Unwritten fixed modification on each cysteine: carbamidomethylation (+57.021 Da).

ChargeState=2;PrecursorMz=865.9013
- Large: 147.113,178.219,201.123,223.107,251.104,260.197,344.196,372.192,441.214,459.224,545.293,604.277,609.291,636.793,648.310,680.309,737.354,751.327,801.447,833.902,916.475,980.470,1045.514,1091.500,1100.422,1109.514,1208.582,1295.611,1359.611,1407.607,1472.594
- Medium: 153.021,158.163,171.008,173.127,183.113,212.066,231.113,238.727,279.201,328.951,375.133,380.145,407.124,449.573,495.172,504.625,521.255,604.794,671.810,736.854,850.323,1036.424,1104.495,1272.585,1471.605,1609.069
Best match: (pyro)-QFISYEDKQSM(ox)DLK
Estimated confidence: 99%
Lower-ranked matches: none close
Modifications: cyclisation to pyroglutamate on the N-terminus and oxidation on M11
Formula: C76H115N17O27S
Calculated mass: 1729.7869 Da
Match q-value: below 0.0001
Protein: Chitinase ChiA (chiA, A5FB63)
Protein positions: 413-426
Precursor neutral mass: 1729.788 Da
Residues the ladder does not order: Q1-F2, D7-K8, S10-D12
Interpreted peaks:
147.113	y1+
173.127	int IS-CO
183.113	int IS-H2O
201.123	int IS
223.107	int SY-CO
231.113	a2+
251.104	int SY
260.197	y2+
344.196	a3+
372.192	b3+
380.145	int SYE
441.214	b4-H2O+
459.224	b4+
495.172	int SYED
545.293	y5-CH4SO+
604.277	b5-H2O+
604.794	y10-CH4SO++
609.291	y5+
636.793	y10++
648.310	y11-CH4SO++
680.309	y11++
736.854	y12++
737.354	y6+
751.327	b6+
801.447	y7-CH4SO+
833.902	prec-CH4SO++
916.475	y8-CH4SO+
980.470	y8+
1045.514	y9-CH4SO+
1091.500	y9-H2O+
1104.495	b9-H2O+
1109.514	y9+
1208.582	y10-CH4SO+
1272.585	y10+
1295.611	y11-CH4SO+
1359.611	y11+
1407.607	b12-CH4SO+
1471.605	b12+

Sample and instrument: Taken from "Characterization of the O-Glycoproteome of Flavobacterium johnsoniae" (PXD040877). Sample: Flavobacterium johnsoniae UW101. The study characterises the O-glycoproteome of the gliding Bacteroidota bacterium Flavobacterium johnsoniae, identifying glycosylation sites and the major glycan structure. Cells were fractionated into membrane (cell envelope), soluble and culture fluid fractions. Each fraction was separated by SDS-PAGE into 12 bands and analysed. Experimental condition: strain: UW101; extract: SDS-PAGE gel bands, trypsin digest. Protein cleavage by trypsin. Instrument for these spectra: Orbitrap Fusion Lumos.